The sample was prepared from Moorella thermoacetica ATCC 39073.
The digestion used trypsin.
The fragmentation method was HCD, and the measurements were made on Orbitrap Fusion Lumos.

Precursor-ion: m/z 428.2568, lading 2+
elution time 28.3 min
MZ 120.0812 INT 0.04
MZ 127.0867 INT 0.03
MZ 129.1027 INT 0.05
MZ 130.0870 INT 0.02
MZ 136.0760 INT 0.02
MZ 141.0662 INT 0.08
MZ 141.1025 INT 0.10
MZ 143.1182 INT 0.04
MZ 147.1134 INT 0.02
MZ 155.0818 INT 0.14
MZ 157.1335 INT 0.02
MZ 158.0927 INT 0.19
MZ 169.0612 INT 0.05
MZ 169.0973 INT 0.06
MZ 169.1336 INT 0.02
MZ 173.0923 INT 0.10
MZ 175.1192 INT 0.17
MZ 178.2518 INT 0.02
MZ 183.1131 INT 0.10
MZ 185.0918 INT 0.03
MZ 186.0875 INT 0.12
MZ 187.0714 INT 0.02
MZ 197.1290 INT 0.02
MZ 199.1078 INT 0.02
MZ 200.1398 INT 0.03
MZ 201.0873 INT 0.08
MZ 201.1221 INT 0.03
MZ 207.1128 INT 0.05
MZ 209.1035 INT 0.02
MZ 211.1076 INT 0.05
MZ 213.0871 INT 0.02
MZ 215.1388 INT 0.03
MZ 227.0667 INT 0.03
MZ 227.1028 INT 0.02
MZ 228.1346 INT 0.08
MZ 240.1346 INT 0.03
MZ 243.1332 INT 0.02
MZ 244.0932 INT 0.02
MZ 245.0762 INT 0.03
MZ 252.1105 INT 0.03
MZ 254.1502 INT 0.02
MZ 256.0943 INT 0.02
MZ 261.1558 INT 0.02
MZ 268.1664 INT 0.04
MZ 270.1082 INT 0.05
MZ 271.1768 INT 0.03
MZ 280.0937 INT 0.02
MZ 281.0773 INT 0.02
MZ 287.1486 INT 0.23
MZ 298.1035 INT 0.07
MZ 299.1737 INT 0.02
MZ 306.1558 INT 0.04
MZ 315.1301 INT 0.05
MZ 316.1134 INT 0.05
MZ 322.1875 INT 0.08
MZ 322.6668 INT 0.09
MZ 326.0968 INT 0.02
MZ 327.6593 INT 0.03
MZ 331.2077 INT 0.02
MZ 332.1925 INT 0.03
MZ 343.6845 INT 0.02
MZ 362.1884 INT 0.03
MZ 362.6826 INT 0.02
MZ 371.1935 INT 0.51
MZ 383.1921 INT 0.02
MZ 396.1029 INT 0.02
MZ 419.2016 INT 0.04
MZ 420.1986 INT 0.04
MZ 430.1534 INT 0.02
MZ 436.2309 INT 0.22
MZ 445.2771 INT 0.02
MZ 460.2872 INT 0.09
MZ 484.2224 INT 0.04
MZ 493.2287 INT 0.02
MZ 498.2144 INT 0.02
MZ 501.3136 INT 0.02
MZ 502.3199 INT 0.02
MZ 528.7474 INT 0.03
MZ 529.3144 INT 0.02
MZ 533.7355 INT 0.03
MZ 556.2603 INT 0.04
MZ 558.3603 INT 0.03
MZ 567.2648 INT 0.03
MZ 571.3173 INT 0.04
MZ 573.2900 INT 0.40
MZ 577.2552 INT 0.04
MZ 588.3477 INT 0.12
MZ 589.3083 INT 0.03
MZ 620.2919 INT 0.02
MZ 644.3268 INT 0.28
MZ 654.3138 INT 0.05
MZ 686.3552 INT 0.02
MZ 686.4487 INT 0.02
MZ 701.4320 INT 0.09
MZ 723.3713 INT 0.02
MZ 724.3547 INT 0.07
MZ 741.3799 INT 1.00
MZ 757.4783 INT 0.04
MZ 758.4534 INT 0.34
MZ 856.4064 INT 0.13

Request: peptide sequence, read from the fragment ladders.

Neutral mass 854.499 Da (precursor m/z 428.2568, 2+).

Start at 19.018 (water plus a proton) and follow the y series from the C-terminus:
y1 175.1192: +156.1014 = R
y(n) 460.2872: +285.1680 = a gap of unknown composition
y(n) 588.3477: +128.0605 = Q
y(n) 701.4320: +113.0843 = L/I
y(n) 758.4534: +57.0214 = G
From the last y ion to the whole peptide (MH+): 97.05 = P

Stepping through the b ions from the N-terminus, beginning from a proton (1.007):
b2 155.0818: +154.0745 = possibly G + P
b3 268.1664: +113.0846 = L/I

Together the steps give PGLQ[gap 285.1680]R, with each open stretch written as its mass. Read L as L or I.

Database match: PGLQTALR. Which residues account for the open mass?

285.1680 = TAL (calculated 285.169)
Its calculated mass is 854.497 Da, and the precursor gives 854.499.

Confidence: 98%
Fragment annotation:
* 175.1192 = y1
* 460.2872 = y4
* 588.3477 = y5
* 701.4320 = y6
* 758.4534 = y7
* 155.0818 = b2
* 268.1664 = b3
* 158.0927 = y1-NH3
* 271.1768 = y2-NH3
* 571.3173 = y5-NH3
* 127.0867 = a2